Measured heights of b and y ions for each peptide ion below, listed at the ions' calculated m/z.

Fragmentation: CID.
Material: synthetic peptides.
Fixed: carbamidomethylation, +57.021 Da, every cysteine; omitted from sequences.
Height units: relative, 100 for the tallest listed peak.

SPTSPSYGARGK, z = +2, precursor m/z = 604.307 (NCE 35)
[185.092 3] "b2"
[204.134 1] "y2"
[286.140 4] "b3"
[326.182 1] "y6^2+"
[360.235 5] "y3"
[369.698 1] "y7^2+"
[373.172 11] "b4"
[418.225 21] "y8^2+"
[431.272 3] "y4"
[461.741 16] "y9^2+"
[470.225 2] "b5"
[488.294 15] "y5"
[512.265 21] "y10^2+"
[531.254 3] "b11^2+"
[557.257 1] "b6"
[560.791 18] "y11^2+"
[651.357 9] "y6"
[720.320 2] "b7"
[738.389 8] "y7"
[777.341 1] "b8"
[835.442 100] "y8"
[848.378 1] "b9"
[922.474 30] "y9"
[1004.480 3] "b10"
[1023.522 13] "y10"
[1061.501 1] "b11"
[1120.575 1] "y11"

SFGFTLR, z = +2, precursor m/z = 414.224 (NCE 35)
[175.119 1] "y1"
[235.108 38] "b2"
[288.203 2] "y2"
[292.129 6] "b3"
[370.708 3] "y6^2+"
[389.251 10] "y3"
[439.198 5] "b4"
[536.319 6] "y4"
[540.245 1] "b5"
[593.341 100] "y5"
[653.329 1] "b6"
[740.409 1] "y6"

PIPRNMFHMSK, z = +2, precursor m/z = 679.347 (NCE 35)
[211.144 3] "b2"
[234.145 9] "y2"
[308.197 2] "b3"
[325.160 1] "y5^2+"
[355.194 1] "b6^2+"
[365.185 14] "y3"
[428.729 2] "b7^2+"
[464.298 5] "b4"
[497.258 49] "b8^2+"
[502.244 11] "y4"
[525.752 2] "y8^2+"
[562.778 48] "b9^2+"
[574.279 100] "y9^2+"
[578.341 7] "b5"
[606.294 54] "b10^2+"
[630.821 7] "y10^2+"
[649.313 11] "y5"
[709.381 6] "b6"
[780.353 4] "y6"
[856.450 30] "b7"
[894.396 4] "y7"
[993.509 35] "b8"
[1050.497 2] "y8"
[1124.549 21] "b9"
[1147.550 27] "y9"
[1211.581 5] "b10"
[1260.634 1] "y10"

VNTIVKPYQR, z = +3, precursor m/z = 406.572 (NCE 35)
[152.092 1] "y2^2+"
[175.119 4] "y1"
[214.119 26] "b2"
[282.150 9] "y4^2+"
[303.178 1] "y2"
[315.166 8] "b3"
[328.211 4] "b6^2+"
[346.198 8] "y5^2+"
[395.732 61] "y6^2+"
[428.250 3] "b4"
[452.274 31] "y7^2+"
[466.241 2] "y3"
[502.798 100] "y8^2+"
[522.298 1] "b9^2+"
[527.319 2] "b5"
[559.819 24] "y9^2+"
[563.294 13] "y4"
[655.414 1] "b6"
[691.389 1] "y5"
[752.466 1] "b7"
[790.457 1] "y6"
[903.541 1] "y7"

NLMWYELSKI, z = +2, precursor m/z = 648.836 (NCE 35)
[228.134 4] "b2"
[260.197 3] "y2"
[295.181 18] "y5^2+"
[347.229 3] "y3"
[359.175 6] "b3"
[376.713 1] "y6^2+"
[460.313 9] "y4"
[469.753 1] "y7^2+"
[535.273 100] "y8^2+"
[545.254 11] "b4"
[583.289 45] "b9^2+"
[589.356 5] "y5"
[591.815 5] "y9^2+"
[708.317 5] "b5"
[752.419 5] "y6"
[837.360 7] "b6"
[938.498 14] "y7"
[950.444 8] "b7"
[1037.476 13] "b8"
[1069.539 11] "y8"
[1165.571 8] "b9"
[1182.623 1] "y9"

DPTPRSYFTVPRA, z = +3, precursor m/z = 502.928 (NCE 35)
[172.108 2] "y3^2+"
[213.087 15] "b2"
[221.642 3] "y4^2+"
[246.156 1] "y2"
[272.166 7] "y5^2+"
[284.148 1] "b5^2+"
[314.135 20] "b3"
[343.209 100] "y3"
[345.700 8] "y6^2+"
[409.196 13] "b7^2+"
[411.187 1] "b4"
[442.277 24] "y4"
[482.730 32] "b8^2+"
[533.254 13] "b9^2+"
[543.325 55] "y5"
[548.799 1] "y9^2+"
[567.289 1] "b5"
[582.788 14] "b10^2+"
[597.325 91] "y10^2+"
[631.314 1] "b11^2+"
[647.849 37] "y11^2+"
[654.321 2] "b6"
[690.393 13] "y6"
[696.375 1] "y12^2+"
[709.365 2] "b12^2+"
[817.384 13] "b7"
[853.457 1] "y7"
[940.489 1] "y8"
[964.452 4] "b8"
[1065.500 3] "b9"
[1164.568 1] "b10"

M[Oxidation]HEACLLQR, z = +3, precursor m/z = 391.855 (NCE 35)
[143.054 1] "b2^2+"
[152.092 1] "y2^2+"
[175.119 11] "y1"
[208.634 12] "y3^2+"
[243.094 4] "b4^2+"
[265.176 13] "y4^2+"
[285.102 2] "b2"
[303.178 55] "y2"
[323.110 47] "b5^2+"
[345.192 8] "y5^2+"
[379.652 92] "b6^2+"
[414.144 3] "b3"
[416.262 100] "y3"
[436.194 70] "b7^2+"
[445.232 3] "y7^2+"
[485.181 10] "b4"
[500.223 9] "b8^2+"
[513.761 3] "y8^2+"
[529.346 34] "y4"
[645.212 25] "b5"
[689.376 1] "y5"
[758.296 14] "b6"
[760.413 2] "y6"

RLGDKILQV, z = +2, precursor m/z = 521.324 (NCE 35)
[246.145 11] "y2"
[270.192 3] "b2"
[285.672 1] "b5^2+"
[327.214 4] "b3"
[342.214 7] "b6^2+"
[359.229 9] "y3"
[398.756 17] "b7^2+"
[442.241 35] "b4"
[443.274 7] "y8^2+"
[462.785 100] "b8^2+"
[472.313 20] "y4"
[570.336 13] "b5"
[600.408 14] "y5"
[683.420 42] "b6"
[715.435 1] "y6"
[772.456 1] "y7"
[796.504 73] "b7"
[885.540 2] "y8"
[924.562 1] "b8"